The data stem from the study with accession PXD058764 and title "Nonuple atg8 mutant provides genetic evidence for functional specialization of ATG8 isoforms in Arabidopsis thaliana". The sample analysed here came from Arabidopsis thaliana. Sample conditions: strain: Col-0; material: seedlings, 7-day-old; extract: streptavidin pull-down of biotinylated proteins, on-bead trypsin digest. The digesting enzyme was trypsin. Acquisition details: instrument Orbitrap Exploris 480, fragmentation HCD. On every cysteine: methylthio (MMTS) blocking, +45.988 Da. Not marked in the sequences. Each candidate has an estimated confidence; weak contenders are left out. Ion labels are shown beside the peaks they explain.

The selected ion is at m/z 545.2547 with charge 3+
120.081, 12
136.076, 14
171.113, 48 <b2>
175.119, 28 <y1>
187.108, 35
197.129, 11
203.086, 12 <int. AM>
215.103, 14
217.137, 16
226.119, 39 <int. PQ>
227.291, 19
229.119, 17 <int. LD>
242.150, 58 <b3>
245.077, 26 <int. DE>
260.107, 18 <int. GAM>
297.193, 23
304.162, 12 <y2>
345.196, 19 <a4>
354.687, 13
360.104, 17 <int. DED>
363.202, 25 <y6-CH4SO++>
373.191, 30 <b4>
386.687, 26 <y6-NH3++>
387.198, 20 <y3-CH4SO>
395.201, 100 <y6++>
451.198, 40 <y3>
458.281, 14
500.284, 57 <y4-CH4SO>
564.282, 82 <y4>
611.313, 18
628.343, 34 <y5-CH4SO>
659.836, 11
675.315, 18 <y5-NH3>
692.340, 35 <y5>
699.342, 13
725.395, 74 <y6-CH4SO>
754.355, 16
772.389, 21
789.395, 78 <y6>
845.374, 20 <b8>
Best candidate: LGAMLDEDPQLM(ox)ER (prob. 99%)
Intensity explained: 79%
Taxon: Arabidopsis thaliana
Precursor neutral mass: 1632.742 Da
Order not fixed by the main ion series: L1-G2, L5-D8